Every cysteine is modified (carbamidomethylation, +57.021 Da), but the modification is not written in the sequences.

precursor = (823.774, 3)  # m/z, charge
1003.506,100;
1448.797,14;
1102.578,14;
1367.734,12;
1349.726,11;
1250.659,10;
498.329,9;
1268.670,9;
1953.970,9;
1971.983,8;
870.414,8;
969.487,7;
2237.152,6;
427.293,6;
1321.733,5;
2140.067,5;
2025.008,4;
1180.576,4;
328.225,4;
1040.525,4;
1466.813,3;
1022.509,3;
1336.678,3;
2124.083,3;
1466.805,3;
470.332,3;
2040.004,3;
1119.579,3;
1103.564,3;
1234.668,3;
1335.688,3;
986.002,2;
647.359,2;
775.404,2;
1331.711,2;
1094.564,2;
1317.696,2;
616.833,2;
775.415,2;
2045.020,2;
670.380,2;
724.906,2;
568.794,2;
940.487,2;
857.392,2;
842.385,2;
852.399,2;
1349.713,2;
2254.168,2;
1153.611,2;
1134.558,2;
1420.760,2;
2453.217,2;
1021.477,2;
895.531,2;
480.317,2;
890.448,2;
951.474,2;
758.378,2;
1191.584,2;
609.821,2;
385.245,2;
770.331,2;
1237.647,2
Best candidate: TLIVAPQTAGCVGVVPMQCLQVK
Probability: 90%
Close rivals: n/a
Elemental formula: C107H185N29O31S3 | Calculated mass: 2468.2953 Da | Cleavages seen: 9 of 22 | Protein match: DUF4377 domain-containing protein (D1632_09285, A0A3M7LDV6) | Protein's organism: Chryseobacterium nematophagum | Precursor neutral mass: 2468.300 Da
Ion assignments:
328.23	b3
427.29	b4
470.33	a5
480.32	b5-H2O
498.33	b5
647.36	y5
775.42	y6
895.53	b9
1003.51	y8
1094.56	b11-H2O
1102.58	y9
1119.58	y21-NH3^2+
1250.66	b13-H2O
1268.67	b13
1349.73	b14-H2O
1367.73	b14
1448.80	b15-H2O
1466.81	b15
1953.97	y18-H2O
1971.98	y18
2025.01	y19-H2O
2124.08	y20-H2O
2237.15	y21-H2O

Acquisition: The specimen is from Chryseobacterium nematophagum. Sample conditions: material: culture supernatant (secreted proteins); genotype: wild type; time: overnight culture; extract: TCA precipitation. The proteins were cleaved with trypsin. The spectra were recorded on timsTOF HT.